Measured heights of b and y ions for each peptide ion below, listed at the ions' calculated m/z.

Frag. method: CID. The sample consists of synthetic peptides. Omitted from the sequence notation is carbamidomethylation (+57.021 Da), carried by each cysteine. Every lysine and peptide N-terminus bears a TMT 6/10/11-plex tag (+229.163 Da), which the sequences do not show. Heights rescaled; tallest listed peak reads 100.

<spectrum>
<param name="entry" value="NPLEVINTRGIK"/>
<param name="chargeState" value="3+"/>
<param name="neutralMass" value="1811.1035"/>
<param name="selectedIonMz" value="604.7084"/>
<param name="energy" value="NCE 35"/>
<m_z>344.213 351.745 376.276 402.269 441.266 459.290 489.360 515.832 546.381 554.350 565.366 629.888 633.872 662.383 683.393 686.430 718.925 734.956 782.461 895.545 1009.588 1030.657 1129.725 1258.768</m_z>
<rel_int>27 1 15 4 2 2 4 3 22 5 49 5 11 3 26 5 3 100 14 8 3 1 1 1</rel_int>
<ion>"b1" "y4^2" "y1" "y5^2" "b2" "y6^2" "y2" "y7^2" "y3" "b3" "y8^2" "y9^2" "b9^2" "b10^2" "b4" "y10^2" "b11^2" "y11^2" "b5" "b6" "b7" "y7" "y8" "y9"</ion>
</spectrum>

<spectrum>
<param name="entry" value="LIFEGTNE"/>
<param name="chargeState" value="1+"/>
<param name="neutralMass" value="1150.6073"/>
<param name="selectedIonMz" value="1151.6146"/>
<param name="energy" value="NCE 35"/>
<m_z>343.254 456.338 549.215 603.407 696.284 732.449 789.471 809.368 890.518 1004.561</m_z>
<rel_int>16 48 2 44 3 100 32 3 49 57</rel_int>
<ion>"b1" "b2" "y5" "b3" "y6" "b4" "b5" "y7" "b6" "b7"</ion>
</spectrum>

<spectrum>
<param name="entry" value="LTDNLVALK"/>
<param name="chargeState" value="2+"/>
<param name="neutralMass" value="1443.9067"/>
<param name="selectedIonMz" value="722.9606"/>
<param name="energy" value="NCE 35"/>
<m_z>343.254 376.276 444.302 489.360 559.329 560.397 659.465 673.372 772.549 786.456 885.524 886.592 956.561 1001.619 1069.646 1102.667</m_z>
<rel_int>17 33 9 28 100 66 32 20 11 33 38 91 28 11 21 28</rel_int>
<ion>"b1" "y1" "b2" "y2" "b3" "y3" "y4" "b4" "y5" "b5" "b6" "y6" "b7" "y7" "b8" "y8"</ion>
</spectrum>